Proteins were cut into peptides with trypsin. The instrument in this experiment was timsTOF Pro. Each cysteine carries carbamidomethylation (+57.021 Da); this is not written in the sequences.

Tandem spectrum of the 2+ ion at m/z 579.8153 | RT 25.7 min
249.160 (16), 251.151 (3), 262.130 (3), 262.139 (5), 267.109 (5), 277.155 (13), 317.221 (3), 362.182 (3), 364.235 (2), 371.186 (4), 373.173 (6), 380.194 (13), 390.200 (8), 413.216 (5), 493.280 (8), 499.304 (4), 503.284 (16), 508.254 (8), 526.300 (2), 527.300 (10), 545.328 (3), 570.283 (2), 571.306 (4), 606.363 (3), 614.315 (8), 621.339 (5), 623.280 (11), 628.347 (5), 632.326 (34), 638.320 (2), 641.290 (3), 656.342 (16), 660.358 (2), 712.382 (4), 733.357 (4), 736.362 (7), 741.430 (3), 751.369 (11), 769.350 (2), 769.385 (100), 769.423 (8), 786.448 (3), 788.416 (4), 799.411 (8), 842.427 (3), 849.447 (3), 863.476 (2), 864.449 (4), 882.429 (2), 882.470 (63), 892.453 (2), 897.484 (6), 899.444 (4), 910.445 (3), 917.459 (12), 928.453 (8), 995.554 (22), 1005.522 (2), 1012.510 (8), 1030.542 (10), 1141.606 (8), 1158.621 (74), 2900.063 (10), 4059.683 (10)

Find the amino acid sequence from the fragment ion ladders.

The precursor ion (m/z 579.8153, charge 2+) has a neutral mass of 1157.616 Da.

y series, read from the C-terminus, beginning at water plus a proton (19.018):
y2 262.139: +243.121 = a gap that may be D + K, or R + S (this step gives no order)
y3 390.200: +128.061 = Q
y4 503.284: +113.084 = L/I
y5 632.326: +129.042 = E
y6 769.385: +137.059 = H
y7 882.470: +113.085 = L/I
y8 995.554: +113.084 = L/I
Step from the final y ion to the whole peptide (MH+): 163.07 = Y

Reading the b ions from the N-terminus, with a proton (1.007) as the start:
b2 277.155: +276.148 = a gap that may be L/I + Y (this step gives no order)
b4 527.300: +250.145 = a gap that may be H + L/I (this step gives no order)
b5 656.342: +129.042 = E
b6 769.423: +113.081 = L/I
b7 897.484: +128.061 = Q
b8 1012.510: +115.026 = D
Delta mass, final b ion to full peptide (MH+ minus water): 128.10 = K

The peptide that matches is YLIHEIQDK, with a calculated mass of 1157.608 Da. The mass differences alone cannot distinguish L from I.

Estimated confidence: 0.99
Interpreted peaks:
m/z 769.385: y_6
m/z 1158.621: precursor
m/z 882.470: y_7
m/z 632.326: y_5
m/z 995.554: y_8
m/z 249.160: a_2
m/z 656.342: b_5
m/z 503.284: y_4
m/z 277.155: b_2
m/z 380.194: int IHE
m/z 751.369: y_6-H2O
m/z 527.300: b_4
m/z 493.280: int LIHE
m/z 1012.510: b_8
m/z 769.423: b_6
m/z 614.315: y_5-H2O
m/z 390.200: y_3
m/z 508.254: int HEIQ
m/z 373.173: y_3-NH3
m/z 897.484: b_7
m/z 262.139: y_2
m/z 267.109: int HE
m/z 628.347: a_5
m/z 499.304: a_4
m/z 251.151: int IH
m/z 362.182: int IHE-H2O
m/z 741.430: a_6
m/z 364.235: int LIH